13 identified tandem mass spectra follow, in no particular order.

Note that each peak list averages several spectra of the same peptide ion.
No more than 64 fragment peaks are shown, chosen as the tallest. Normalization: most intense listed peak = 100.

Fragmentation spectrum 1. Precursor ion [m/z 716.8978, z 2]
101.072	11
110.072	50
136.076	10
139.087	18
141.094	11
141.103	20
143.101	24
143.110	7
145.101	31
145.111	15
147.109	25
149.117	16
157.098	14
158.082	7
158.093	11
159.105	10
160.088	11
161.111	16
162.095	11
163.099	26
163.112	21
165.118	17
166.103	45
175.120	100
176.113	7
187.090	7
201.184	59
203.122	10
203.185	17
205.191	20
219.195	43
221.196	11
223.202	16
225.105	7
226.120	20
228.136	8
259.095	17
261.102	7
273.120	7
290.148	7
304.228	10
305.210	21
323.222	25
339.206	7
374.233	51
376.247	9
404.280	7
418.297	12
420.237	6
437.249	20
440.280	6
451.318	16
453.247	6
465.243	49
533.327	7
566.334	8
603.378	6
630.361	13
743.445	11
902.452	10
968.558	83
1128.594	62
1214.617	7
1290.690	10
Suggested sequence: [+304.2054]-C[+57.0215]PQINLIDR
Conf.: almost certain
Interpreted peaks:
| m/z | ion |
|---|---|
| 101.072 | immonium Q |
| 158.093 | y1-NH3 |
| 175.120 | y1 |
| 273.120 | y2-NH3 |
| 290.148 | y2 |
| 305.210 | cleaved tag |
| 339.206 | internal PQI |
| 437.249 | a1 |
| 453.247 | internal PQIN |
| 465.243 | b1 |
| 566.334 | internal PQINL |
| 630.361 | y5 |
| 743.445 | y6 |
| 968.558 | y8 |

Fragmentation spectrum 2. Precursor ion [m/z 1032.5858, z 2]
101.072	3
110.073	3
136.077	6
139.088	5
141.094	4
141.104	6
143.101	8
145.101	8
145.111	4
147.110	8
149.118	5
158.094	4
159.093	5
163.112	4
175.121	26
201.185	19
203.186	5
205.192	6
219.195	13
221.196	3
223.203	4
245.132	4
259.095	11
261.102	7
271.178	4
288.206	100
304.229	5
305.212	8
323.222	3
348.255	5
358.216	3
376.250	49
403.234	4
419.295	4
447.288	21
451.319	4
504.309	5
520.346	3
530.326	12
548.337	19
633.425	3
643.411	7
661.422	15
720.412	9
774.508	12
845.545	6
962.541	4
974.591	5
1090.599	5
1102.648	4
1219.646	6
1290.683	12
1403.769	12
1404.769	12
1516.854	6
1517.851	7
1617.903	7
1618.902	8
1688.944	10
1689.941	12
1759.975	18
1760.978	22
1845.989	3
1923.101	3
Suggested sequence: [+304.2054]-AATILAEQLEAFVDLR
Conf.: almost certain
Interpreted peaks:
| m/z | ion |
|---|---|
| 101.072 | immonium Q |
| 158.094 | y1-NH3 |
| 175.121 | y1 |
| 271.178 | y2-NH3 |
| 288.206 | y2 |
| 305.212 | cleaved tag |
| 348.255 | a1 |
| 376.250 | b1 |
| 403.234 | y3 |
| 419.295 | a2 |
| 447.288 | b2 |
| 520.346 | a3 |
| 530.326 | b3-H2O |
| 548.337 | b3 |
| 633.425 | a4 |
| 643.411 | b4-H2O |
| 661.422 | b4 |
| 720.412 | y6 |
| 774.508 | b5 |
| 845.545 | b6 |
| 962.541 | y8 |
| 974.591 | b7 |
| 1090.599 | y9 |
| 1102.648 | b8 |
| 1219.646 | y10 |
| 1290.683 | y11 |
| 1403.769 | y12 |
| 1404.769 | y12 iso1 |
| 1516.854 | y13 |
| 1517.851 | y13 iso1 |
| 1617.903 | y14 |
| 1618.902 | y14 iso1 |
| 1688.944 | y15 |
| 1689.941 | y15 iso1 |
| 1759.975 | b14-NH3 |
| 1760.978 | b14-NH3 iso1 |

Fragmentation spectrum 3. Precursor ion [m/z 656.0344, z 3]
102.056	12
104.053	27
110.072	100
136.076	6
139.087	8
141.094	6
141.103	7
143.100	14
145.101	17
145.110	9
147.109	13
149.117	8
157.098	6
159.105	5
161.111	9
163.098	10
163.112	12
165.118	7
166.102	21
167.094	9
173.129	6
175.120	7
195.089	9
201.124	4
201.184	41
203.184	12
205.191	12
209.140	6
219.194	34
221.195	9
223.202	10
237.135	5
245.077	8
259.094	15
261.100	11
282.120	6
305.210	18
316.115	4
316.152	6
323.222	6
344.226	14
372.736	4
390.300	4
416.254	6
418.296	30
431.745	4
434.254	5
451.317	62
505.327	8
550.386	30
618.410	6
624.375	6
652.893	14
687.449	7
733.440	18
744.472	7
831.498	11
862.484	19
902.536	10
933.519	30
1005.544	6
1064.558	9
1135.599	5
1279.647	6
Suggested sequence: [+304.2054]-ISLDEAMASGHVK[+304.2054]
Conf.: almost certain
Interpreted peaks:
| m/z | ion |
|---|---|
| 102.056 | immonium E |
| 104.053 | immonium M |
| 110.072 | immonium H |
| 167.094 | internal GH-CO |
| 173.129 | internal SL-CO |
| 195.089 | internal GH |
| 201.124 | internal SL |
| 209.140 | internal HV-CO |
| 237.135 | internal HV |
| 245.077 | internal DE |
| 282.120 | internal SGH |
| 305.210 | cleaved tag |
| 316.115 | internal DEA |
| 316.152 | internal SLD |
| 344.226 | y3^2 |
| 372.736 | y4^2 |
| 390.300 | a1 |
| 416.254 | y5^2 |
| 418.296 | b1 |
| 451.317 | y1 |
| 505.327 | b2 |
| 550.386 | y2 |
| 618.410 | b3 |
| 687.449 | y3 |
| 733.440 | b4 |
| 744.472 | y4 |
| 831.498 | y5 |
| 862.484 | b5 |
| 902.536 | y6 |
| 933.519 | b6 |
| 1064.558 | b7 |
| 1135.599 | b8 |
| 1279.647 | b10 |

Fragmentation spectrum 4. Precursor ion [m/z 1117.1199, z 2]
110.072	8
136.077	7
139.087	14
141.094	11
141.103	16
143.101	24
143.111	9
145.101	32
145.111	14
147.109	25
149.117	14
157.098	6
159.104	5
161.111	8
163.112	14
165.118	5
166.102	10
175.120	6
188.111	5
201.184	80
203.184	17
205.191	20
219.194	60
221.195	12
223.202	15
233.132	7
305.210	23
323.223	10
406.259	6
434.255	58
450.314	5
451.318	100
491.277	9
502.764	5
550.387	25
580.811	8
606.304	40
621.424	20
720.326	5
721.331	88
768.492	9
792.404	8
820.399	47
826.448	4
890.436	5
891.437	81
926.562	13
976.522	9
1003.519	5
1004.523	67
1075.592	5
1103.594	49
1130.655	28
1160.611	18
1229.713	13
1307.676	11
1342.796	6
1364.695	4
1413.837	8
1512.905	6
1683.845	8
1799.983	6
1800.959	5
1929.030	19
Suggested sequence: [+304.2054]-EGDDVALVGFGTFAVK[+304.2054]
Conf.: almost certain
Interpreted peaks:
| m/z | ion |
|---|---|
| 157.098 | internal VG |
| 305.210 | cleaved tag |
| 406.259 | a1 |
| 434.255 | b1 |
| 451.318 | y1 |
| 491.277 | b2 |
| 550.387 | y2 |
| 606.304 | b3 |
| 621.424 | y3 |
| 721.331 | b4 |
| 768.492 | y4 |
| 792.404 | a5 |
| 820.399 | b5 |
| 891.437 | b6 |
| 926.562 | y6 |
| 976.522 | a7 |
| 1004.523 | b7 |
| 1075.592 | a8 |
| 1103.594 | b8 |
| 1130.655 | y8 |
| 1160.611 | b9 |
| 1229.713 | y9 |
| 1307.676 | b10 |
| 1342.796 | y10 |
| 1364.695 | b11 |
| 1413.837 | y11 |
| 1512.905 | y12 |
| 1683.845 | b14 |
| 1799.983 | y15 |
| 1800.959 | y15 iso1 |

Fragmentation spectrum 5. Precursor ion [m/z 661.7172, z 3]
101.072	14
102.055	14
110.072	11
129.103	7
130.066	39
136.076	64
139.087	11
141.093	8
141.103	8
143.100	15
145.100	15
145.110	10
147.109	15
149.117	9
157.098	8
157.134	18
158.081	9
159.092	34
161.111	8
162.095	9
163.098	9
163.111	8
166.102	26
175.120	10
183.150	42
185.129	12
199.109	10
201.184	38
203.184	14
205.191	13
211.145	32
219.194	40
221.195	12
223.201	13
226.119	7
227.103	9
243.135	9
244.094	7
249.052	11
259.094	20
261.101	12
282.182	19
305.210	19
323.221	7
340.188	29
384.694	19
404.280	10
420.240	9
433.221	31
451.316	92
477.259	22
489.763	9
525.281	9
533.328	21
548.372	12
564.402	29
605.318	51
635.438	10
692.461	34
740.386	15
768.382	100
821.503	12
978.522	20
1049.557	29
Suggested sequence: [+304.2054]-GDQYPIALEGALK[+304.2054]
Conf.: almost certain
Interpreted peaks:
| m/z | ion |
|---|---|
| 101.072 | immonium Q |
| 102.055 | immonium E |
| 136.076 | immonium Y |
| 282.182 | internal PIA |
| 305.210 | cleaved tag |
| 451.316 | y1 |
| 477.259 | b2 |
| 564.402 | y2 |
| 605.318 | b3 |
| 635.438 | y3 |
| 692.461 | y4 |
| 740.386 | a4 |
| 768.382 | b4 |
| 821.503 | y5 |
| 978.522 | b6 |
| 1049.557 | b7 |

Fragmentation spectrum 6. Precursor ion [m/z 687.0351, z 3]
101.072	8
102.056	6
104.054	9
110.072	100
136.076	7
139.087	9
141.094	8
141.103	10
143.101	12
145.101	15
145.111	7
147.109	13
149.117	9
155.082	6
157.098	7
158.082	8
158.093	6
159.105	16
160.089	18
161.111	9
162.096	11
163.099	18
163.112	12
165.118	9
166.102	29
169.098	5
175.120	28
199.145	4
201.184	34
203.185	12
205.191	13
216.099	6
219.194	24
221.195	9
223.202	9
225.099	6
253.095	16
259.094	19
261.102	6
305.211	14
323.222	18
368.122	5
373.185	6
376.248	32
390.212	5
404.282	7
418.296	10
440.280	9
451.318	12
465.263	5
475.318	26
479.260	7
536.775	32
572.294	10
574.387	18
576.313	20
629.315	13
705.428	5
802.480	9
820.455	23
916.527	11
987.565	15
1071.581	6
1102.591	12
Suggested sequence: [+304.2054]-AVVMDHDANIISVSQR
Conf.: almost certain
Interpreted peaks:
| m/z | ion |
|---|---|
| 101.072 | immonium Q |
| 104.054 | immonium M |
| 110.072 | immonium H |
| 158.093 | y1-NH3 |
| 175.120 | y1 |
| 199.145 | internal VV |
| 216.099 | internal SQ |
| 225.099 | internal DH-CO |
| 253.095 | internal DH |
| 305.211 | cleaved tag |
| 368.122 | internal DHD |
| 373.185 | y3-NH3 |
| 376.248 | b1 |
| 390.212 | y3 |
| 475.318 | b2 |
| 479.260 | b6^2 |
| 536.775 | b7^2 |
| 572.294 | b8^2 |
| 574.387 | b3 |
| 576.313 | y5 |
| 629.315 | b9^2 |
| 705.428 | b4 |
| 802.480 | y7 |
| 820.455 | b5 |
| 916.527 | y8 |
| 987.565 | y9 |
| 1102.591 | y10 |

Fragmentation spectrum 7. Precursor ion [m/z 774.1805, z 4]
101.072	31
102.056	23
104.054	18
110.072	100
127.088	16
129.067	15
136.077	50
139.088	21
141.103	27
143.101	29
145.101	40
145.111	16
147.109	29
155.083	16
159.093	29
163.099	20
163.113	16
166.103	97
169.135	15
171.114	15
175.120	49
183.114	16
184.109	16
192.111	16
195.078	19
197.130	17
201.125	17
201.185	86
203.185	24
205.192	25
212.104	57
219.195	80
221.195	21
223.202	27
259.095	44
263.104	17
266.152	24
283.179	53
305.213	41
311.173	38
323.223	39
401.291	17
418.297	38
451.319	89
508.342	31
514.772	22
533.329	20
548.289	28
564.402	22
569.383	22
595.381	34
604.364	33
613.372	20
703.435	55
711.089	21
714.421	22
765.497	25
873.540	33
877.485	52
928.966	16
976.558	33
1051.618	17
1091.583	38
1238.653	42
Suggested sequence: [+304.2054]-IDAVVASNDATAGGAIQALSAQGLSGK[+304.2054]
Conf.: highly likely
Interpreted peaks:
| m/z | ion |
|---|---|
| 101.072 | immonium Q |
| 305.213 | cleaved tag |
| 418.297 | b1 |
| 451.319 | y1 |
| 508.342 | y2 |
| 533.329 | b2 |
| 595.381 | y3 |
| 604.364 | b3 |
| 703.435 | b4 |
| 765.497 | y5 |
| 873.540 | b6 |
| 1051.618 | y8 |

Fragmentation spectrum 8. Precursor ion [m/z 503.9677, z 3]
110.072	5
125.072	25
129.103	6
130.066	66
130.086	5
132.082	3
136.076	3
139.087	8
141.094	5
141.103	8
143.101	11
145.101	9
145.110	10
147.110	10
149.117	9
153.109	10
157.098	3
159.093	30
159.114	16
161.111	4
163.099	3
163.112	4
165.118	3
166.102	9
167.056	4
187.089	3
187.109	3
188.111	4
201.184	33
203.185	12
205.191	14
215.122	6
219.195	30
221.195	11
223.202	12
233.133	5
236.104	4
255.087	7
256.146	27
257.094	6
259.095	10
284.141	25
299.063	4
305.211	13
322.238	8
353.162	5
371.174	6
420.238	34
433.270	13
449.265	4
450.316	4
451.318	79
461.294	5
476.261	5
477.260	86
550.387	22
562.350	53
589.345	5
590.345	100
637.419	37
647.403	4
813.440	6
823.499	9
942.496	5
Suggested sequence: [+304.2054]-DGLPWSVK[+304.2054]
Conf.: almost certain
Interpreted peaks:
| m/z | ion |
|---|---|
| 159.093 | immonium W |
| 159.114 | internal SV-CO |
| 187.109 | internal SV |
| 256.146 | internal PW-CO |
| 284.141 | internal PW |
| 305.211 | cleaved tag |
| 353.162 | internal PWS-H2O |
| 371.174 | internal PWS |
| 420.238 | b1 |
| 449.265 | a2 |
| 451.318 | y1 |
| 477.260 | b2 |
| 550.387 | y2 |
| 562.350 | a3 |
| 590.345 | b3 |
| 637.419 | y3 |
| 823.499 | y4 |
| 942.496 | b6-H2O |

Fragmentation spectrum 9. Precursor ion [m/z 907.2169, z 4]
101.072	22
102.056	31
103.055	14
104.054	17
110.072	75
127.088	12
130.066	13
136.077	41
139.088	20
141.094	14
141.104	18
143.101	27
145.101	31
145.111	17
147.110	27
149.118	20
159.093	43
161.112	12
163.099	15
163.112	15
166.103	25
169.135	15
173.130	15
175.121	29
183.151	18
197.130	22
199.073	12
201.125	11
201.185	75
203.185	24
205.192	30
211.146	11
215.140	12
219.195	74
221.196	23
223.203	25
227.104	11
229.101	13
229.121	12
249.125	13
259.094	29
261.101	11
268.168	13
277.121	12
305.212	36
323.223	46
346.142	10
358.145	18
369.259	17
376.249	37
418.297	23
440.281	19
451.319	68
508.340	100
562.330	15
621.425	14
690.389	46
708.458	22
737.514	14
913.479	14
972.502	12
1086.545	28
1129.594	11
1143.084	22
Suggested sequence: [+304.2054]-AWQPGGAGTDFLTEAHLDLPMEFESIGK[+304.2054]
Conf.: highly likely
Interpreted peaks:
| m/z | ion |
|---|---|
| 101.072 | immonium Q |
| 102.056 | immonium E |
| 104.054 | immonium M |
| 110.072 | immonium H |
| 159.093 | immonium W |
| 305.212 | cleaved tag |
| 358.145 | internal PME |
| 376.249 | b1 |
| 451.319 | y1 |
| 508.340 | y2 |
| 562.330 | b2 |
| 621.425 | y3 |
| 690.389 | b3 |
| 708.458 | y4 |
| 1086.545 | b18^2 |
| 1143.084 | b19^2 |

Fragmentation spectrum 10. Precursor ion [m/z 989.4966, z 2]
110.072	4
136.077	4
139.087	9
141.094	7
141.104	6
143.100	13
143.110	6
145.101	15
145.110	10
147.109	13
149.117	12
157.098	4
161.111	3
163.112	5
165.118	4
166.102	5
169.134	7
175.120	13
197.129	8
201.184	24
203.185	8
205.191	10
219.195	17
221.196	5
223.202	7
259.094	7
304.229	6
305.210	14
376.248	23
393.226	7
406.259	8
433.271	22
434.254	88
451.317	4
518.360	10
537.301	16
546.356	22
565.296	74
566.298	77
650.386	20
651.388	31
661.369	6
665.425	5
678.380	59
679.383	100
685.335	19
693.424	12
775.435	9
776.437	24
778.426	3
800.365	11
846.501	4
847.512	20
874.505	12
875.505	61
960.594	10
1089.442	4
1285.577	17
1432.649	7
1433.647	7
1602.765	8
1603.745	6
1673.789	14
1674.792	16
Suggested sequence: [+304.2054]-AGLFPVSSDDYEAFR
Conf.: almost certain
Interpreted peaks:
| m/z | ion |
|---|---|
| 136.077 | immonium Y |
| 175.120 | y1 |
| 305.210 | cleaved tag |
| 376.248 | b1 |
| 393.226 | y3 |
| 433.271 | b2 |
| 518.360 | a3 |
| 546.356 | b3 |
| 665.425 | a4 |
| 685.335 | y5 |
| 693.424 | b4 |
| 800.365 | y6 |
| 1089.442 | y9 |
| 1285.577 | y11 |
| 1432.649 | y12 |
| 1433.647 | y12 iso1 |
| 1602.765 | y14 |
| 1603.745 | y14 iso1 |

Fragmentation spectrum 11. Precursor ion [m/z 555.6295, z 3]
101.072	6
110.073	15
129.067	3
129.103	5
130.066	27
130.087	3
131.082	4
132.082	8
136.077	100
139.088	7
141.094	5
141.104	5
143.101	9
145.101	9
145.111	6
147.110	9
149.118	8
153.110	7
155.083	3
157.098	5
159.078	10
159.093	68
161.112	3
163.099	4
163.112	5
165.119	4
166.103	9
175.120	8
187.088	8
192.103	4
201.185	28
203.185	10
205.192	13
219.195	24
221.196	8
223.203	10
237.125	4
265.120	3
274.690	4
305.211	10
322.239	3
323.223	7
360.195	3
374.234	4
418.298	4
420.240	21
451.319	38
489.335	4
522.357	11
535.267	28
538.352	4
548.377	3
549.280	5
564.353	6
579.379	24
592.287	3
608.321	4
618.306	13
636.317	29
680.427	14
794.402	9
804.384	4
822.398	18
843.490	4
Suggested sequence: [+304.2054]-DN[+0.9840]TWYTGAK[+304.2054]
Conf.: almost certain
Interpreted peaks:
| m/z | ion |
|---|---|
| 101.072 | internal GA-CO |
| 129.067 | internal GA |
| 131.082 | internal TG-CO |
| 136.077 | immonium Y |
| 159.078 | internal TG |
| 159.093 | immonium W |
| 237.125 | internal YT-CO |
| 265.120 | internal YT |
| 305.211 | cleaved tag |
| 420.240 | b1 |
| 451.319 | y1 |
| 522.357 | y2 |
| 535.267 | b2 |
| 579.379 | y3 |
| 608.321 | a3 |
| 618.306 | b3-H2O |
| 636.317 | b3 |
| 680.427 | y4 |
| 794.402 | a4 |
| 804.384 | b4-H2O |
| 822.398 | b4 |
| 843.490 | y5 |

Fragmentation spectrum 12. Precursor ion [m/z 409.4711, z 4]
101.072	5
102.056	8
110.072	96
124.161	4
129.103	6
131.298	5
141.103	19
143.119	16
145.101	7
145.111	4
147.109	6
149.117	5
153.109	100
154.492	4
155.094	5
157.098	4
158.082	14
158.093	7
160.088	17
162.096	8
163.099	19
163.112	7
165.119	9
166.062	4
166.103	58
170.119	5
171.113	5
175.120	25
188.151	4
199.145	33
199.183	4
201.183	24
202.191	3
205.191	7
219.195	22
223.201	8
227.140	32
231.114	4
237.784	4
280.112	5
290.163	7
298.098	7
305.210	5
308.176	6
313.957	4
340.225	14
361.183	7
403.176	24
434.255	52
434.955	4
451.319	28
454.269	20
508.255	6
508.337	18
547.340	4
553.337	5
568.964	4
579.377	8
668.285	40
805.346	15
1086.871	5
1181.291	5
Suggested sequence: [+304.2054]-EILGIHC[+57.0215]FGER
Conf.: almost certain
Interpreted peaks:
| m/z | ion |
|---|---|
| 102.056 | immonium E |
| 110.072 | immonium H |
| 158.093 | y1-NH3 |
| 175.120 | y1 |
| 305.210 | cleaved tag |
| 308.176 | internal GIH |
| 361.183 | y3 |
| 403.176 | y6^2 |
| 434.255 | b1 |
| 508.255 | y4 |
| 547.340 | b2 |
| 668.285 | y5 |
| 805.346 | y6 |

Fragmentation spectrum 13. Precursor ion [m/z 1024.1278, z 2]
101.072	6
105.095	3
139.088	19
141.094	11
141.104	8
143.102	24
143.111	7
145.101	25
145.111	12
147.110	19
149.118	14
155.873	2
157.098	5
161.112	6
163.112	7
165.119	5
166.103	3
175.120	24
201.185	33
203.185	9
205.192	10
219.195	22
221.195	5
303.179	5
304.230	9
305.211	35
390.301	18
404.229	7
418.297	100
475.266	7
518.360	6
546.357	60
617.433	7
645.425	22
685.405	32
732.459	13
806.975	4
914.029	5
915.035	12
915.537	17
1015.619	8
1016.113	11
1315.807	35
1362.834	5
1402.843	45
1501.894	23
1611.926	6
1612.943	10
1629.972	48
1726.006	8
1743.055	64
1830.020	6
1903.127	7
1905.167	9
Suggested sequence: [+304.2054]-IQVSPTK[+304.2054]PLATQR
Conf.: almost certain
Interpreted peaks:
| m/z | ion |
|---|---|
| 101.072 | immonium Q |
| 175.120 | y1 |
| 303.179 | y2 |
| 305.211 | cleaved tag |
| 390.301 | a1 |
| 404.229 | y3 |
| 418.297 | b1 |
| 475.266 | y4 |
| 518.360 | a2 |
| 546.357 | b2 |
| 617.433 | a3 |
| 645.425 | b3 |
| 685.405 | y6 |
| 732.459 | b4 |
| 806.975 | y12-NH3^2 |
| 1015.619 | p-NH3^2 |
| 1016.113 | p-NH3^2 iso1 |
| 1315.807 | y9 |
| 1402.843 | y10 |
| 1501.894 | y11 |
| 1612.943 | y12-NH3 |
| 1629.972 | y12 |

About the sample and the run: The biological source of the sample is Escherichia coli. The spectra were recorded with HCD fragmentation.